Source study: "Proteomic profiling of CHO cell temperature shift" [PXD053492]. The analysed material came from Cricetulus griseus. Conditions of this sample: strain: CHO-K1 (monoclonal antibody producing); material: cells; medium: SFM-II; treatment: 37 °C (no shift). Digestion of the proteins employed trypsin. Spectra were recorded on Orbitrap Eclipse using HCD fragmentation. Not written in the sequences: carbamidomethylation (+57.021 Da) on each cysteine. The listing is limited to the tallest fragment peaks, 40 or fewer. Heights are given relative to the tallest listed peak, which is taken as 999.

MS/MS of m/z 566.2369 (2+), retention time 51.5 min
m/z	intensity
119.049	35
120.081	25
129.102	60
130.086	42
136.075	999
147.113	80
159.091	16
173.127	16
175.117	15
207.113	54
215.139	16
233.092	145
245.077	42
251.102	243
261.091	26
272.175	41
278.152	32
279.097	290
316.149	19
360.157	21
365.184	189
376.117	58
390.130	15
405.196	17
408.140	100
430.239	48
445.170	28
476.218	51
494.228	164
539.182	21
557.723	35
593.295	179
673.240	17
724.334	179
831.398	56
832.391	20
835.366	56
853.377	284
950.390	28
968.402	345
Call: YDEMVESMK
Estimated confidence: 99%
Elemental formula: C47H74N10O18S2; Matched intensity: 87%; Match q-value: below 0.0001; From protein: 14-3-3 protein epsilon (LOC100753603, A0A8C2LRM9); Residues: 20-28; Species: Cricetulus griseus; Measured neutral mass: 1130.459 Da
Interpreted peaks:
immonium Y 136.075
y8 968.402
b2 279.097
y7 853.377
a2 251.102
y3 365.184
y6 724.334
y5 593.295
y4 494.228
b3 408.140
y1 147.113
y1-H2O 129.102
int. DEM 376.117
y7-H2O 835.366
y4-H2O 476.218
int. DE 245.077
y1-NH3 130.086
p-NH3 2+ 557.723
y2 278.152
y8-H2O 950.390
int. EM 261.091
int. EMV 360.157
b4 539.182
int. VES 316.149
b3-H2O 390.130